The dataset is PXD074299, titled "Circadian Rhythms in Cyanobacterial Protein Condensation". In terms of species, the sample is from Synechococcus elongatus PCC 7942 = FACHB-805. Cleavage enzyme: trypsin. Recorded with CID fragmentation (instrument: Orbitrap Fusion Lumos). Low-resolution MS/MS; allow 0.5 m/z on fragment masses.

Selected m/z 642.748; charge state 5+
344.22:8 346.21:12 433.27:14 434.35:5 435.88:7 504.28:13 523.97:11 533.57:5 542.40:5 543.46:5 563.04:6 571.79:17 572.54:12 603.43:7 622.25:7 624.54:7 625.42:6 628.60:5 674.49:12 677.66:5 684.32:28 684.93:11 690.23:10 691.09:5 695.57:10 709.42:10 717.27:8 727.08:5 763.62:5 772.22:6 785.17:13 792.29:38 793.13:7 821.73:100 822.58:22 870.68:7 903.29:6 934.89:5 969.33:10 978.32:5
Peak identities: 346.21 y4, 433.27 y5, 504.28 y6, 603.43 y7, 674.49 y8, 435.88 y10^2+, 571.79 y13^2+, 628.60 y14^2+, 785.17 y17^2+, 821.73 b13^2+, 978.32 b16^2+, 969.33 b16-18^2+, 434.35 y5 iso1
Peptide: [TMT6plex]-VFEALIQRPDGSVPESLGSQPVAVASGGGR
ID confidence: 0.90
Elemental formula: C137[13C]4H230N39[15N]O45 | Bond coverage: 9 of 29 | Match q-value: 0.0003